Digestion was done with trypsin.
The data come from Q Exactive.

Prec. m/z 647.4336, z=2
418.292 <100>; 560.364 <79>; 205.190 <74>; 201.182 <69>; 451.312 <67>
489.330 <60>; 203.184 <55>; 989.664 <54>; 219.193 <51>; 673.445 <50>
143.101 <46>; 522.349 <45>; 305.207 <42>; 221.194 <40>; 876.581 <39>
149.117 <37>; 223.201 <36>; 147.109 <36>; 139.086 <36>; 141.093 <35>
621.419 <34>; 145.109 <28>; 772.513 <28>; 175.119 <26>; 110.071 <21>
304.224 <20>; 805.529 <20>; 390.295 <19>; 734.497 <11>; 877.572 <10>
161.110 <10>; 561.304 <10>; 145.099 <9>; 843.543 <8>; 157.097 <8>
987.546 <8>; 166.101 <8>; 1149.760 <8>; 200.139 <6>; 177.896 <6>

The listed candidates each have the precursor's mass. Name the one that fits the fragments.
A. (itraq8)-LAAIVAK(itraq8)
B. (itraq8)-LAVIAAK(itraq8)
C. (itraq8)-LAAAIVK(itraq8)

The peptide is (itraq8)-LAAIVAK(itraq8) (A). Matched ions (b and y): 10 for A, 6 for B and 6 for C.

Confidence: 90%
Peaks accounted for: cleaved tag (305.207) | a_1 (390.295) | b_1 (418.292) | y_1 (451.312) | b_2 (489.330) | y_2 (522.349) | b_3 (560.364) | y_3 (621.419) | b_4 (673.445) | y_4 (734.497) | b_5 (772.513) | y_5 (805.529) | b_6 (843.543) | y_6 (876.581)